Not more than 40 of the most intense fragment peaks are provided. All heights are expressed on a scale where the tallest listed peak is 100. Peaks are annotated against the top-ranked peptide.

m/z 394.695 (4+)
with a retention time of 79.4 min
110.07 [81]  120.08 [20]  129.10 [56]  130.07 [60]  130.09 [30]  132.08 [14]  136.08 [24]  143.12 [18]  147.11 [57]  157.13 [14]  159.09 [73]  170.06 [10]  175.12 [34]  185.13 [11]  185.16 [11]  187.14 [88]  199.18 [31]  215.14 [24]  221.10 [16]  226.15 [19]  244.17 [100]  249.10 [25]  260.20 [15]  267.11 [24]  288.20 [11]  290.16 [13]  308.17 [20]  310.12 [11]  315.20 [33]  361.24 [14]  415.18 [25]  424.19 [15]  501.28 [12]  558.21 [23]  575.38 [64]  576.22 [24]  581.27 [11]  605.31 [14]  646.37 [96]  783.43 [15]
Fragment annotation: y1 +K at 147.11, y2 +P at 244.17, y3 +A at 315.20, y4 +W at 501.28, b2 +EH at 267.11, b5 +N[Deamidated]GH at 576.22, b8 2+ +ITG at 424.19, y1-H2O at 129.10, y1-NH3 at 130.09, y2-H2O at 226.15, b2-H2O at 249.10, b5-H2O at 558.21, b8-H2O 2+ at 415.18, IT-CO internal at 187.14, IT internal at 215.14, GHI internal at 308.17, HN[Deamidated]G internal at 310.12, immonium H at 110.07, immonium W at 159.09
Best match: EHN[Deamidated]GHITGIDWAPK
Est. probability: 0.90
Formula: C70H102N20O22 | Calculated mass: 1574.7478 Da | Cleavages seen: 7 of 13 | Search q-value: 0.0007 | Measured neutral mass: 1574.751 Da | Order taken from the database: E1-H2, N3-H5, I6-G8, I9-D10

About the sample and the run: The origin of the sample is Mus musculus. The peptides result from digestion with trypsin. How were the spectra acquired? On Q Exactive Plus, using HCD.